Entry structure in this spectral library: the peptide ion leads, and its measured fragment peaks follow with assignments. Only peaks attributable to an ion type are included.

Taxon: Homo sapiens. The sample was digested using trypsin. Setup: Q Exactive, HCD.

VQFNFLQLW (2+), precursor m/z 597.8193
mz=205.097 int=1.000 <y1>
mz=86.098 int=0.976 <imm. L/I>
mz=318.181 int=0.561 <y2>
mz=228.135 int=0.329 <b2>
mz=636.313 int=0.328 <b5>
mz=159.092 int=0.318 <imm. W>
mz=242.150 int=0.287 <internal-LQ>
mz=101.072 int=0.250 <imm. Q>
mz=120.081 int=0.249 <imm. F>
mz=262.119 int=0.244 <internal-FN>
mz=84.045 int=0.206 <imm. Q-NH3>
mz=409.187 int=0.122 <internal-FNF>
mz=489.244 int=0.114 <b4>
mz=375.204 int=0.106 <b3>
mz=390.175 int=0.083 <internal-QFN>
mz=428.231 int=0.079 <y3-H2O>
mz=214.155 int=0.075 <internal-LQ-CO>
mz=234.123 int=0.070 <internal-FN-CO>
Probability: 0.99

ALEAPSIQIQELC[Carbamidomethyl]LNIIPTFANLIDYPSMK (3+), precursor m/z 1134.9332
mz=1496.752 int=1.000 <y13>
mz=462.238 int=0.298 <y4>
mz=625.302 int=0.241 <y5>
mz=314.171 int=0.214 <b3>
mz=748.878 int=0.189 <y13²⁺>
mz=385.208 int=0.189 <b4>
mz=682.375 int=0.149 <b7>
mz=388.166 int=0.141 <internal-C[Carbamidomethyl]LN>
mz=1609.840 int=0.135 <y14>
mz=664.370 int=0.120 <b7-H2O>
mz=923.519 int=0.117 <b9>
mz=810.440 int=0.117 <b8>
mz=740.318 int=0.113 <y6>
mz=853.419 int=0.111 <y7>
mz=1151.578 int=0.102 <y10>
mz=644.339 int=0.091 <internal-PTFANL>
mz=1080.551 int=0.090 <y9>
mz=539.320 int=0.084 <internal-PSIQI>
mz=426.235 int=0.083 <internal-PSIQ>
mz=1180.629 int=0.082 <b11>
mz=805.924 int=0.081 <y14²⁺ 13C>
mz=1298.644 int=0.078 <y11>
mz=966.492 int=0.056 <y8>
mz=805.415 int=0.053 <y14²⁺>
mz=1399.693 int=0.039 <y12>
mz=274.122 int=0.038 <internal-LC[Carbamidomethyl]>
Probability: 0.99